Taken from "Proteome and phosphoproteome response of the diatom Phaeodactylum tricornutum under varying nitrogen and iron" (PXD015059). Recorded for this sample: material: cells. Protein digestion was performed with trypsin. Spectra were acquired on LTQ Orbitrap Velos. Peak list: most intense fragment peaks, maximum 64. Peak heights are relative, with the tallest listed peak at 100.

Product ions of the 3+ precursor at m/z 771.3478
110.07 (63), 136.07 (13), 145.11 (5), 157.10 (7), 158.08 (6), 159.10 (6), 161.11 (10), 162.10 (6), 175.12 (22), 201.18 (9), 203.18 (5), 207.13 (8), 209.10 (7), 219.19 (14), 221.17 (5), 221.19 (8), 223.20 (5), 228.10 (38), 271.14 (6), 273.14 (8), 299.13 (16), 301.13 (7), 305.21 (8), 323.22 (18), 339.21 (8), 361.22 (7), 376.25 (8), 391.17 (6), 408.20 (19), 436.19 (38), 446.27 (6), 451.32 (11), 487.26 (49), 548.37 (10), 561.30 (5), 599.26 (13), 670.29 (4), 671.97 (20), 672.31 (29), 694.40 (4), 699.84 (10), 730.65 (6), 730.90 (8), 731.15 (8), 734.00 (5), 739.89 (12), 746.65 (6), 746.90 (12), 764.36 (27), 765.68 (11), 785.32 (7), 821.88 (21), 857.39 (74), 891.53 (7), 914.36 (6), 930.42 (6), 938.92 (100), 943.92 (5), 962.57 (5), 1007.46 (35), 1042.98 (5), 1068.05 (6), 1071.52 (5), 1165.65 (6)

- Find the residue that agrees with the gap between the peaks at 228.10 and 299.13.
  Between the peaks lies a gap of 71.03, matching alanine (A), for which the residue mass is 71.04.

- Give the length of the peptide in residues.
  Number of residues: 20.

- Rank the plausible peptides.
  {"[+42.0106]-ANAHYADEFYDNAARAEVSR": "very high"}

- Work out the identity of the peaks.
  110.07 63 Imm-H
136.07 13 Imm-Y
145.11 5 ?
157.10 7 ?
158.08 6 ?
159.10 6 ?
161.11 10 ?
162.10 6 ?
175.12 22 y1
201.18 9 ?
203.18 5 ?
207.13 8 ?
209.10 7 internal-AH
219.19 14 ?
221.17 5 ?
221.19 8 ?
223.20 5 ?
228.10 38 b2
271.14 6 a3
273.14 8 internal-HY-CO
299.13 16 b3
301.13 7 internal-HY
305.21 8 ?
323.22 18 ?
339.21 8 ?
361.22 7 y3
376.25 8 ?
391.17 6 ?
408.20 19 a4
436.19 38 b4
446.27 6 ?
451.32 11 ?
487.26 49 y9++
548.37 10 ?
561.30 5 y5
599.26 13 b5
670.29 4 b6
671.97 20 y17+++
672.31 29 y17+++ iso1
694.40 4 ?
699.84 10 y12++
730.65 6 ?
730.90 8 ?
731.15 8 ?
734.00 5 ?
739.89 12 ?
746.65 6 ?
746.90 12 ?
764.36 27 y13++
765.68 11 precursor-NH3+++
785.32 7 b7
821.88 21 y14++
857.39 74 y15++
891.53 7 ?
914.36 6 b8
930.42 6 ?
938.92 100 y16++
943.92 5 ?
962.57 5 ?
1007.46 35 y17++
1042.98 5 y18++
1068.05 6 ?
1071.52 5 y10-NH3
1165.65 6 ?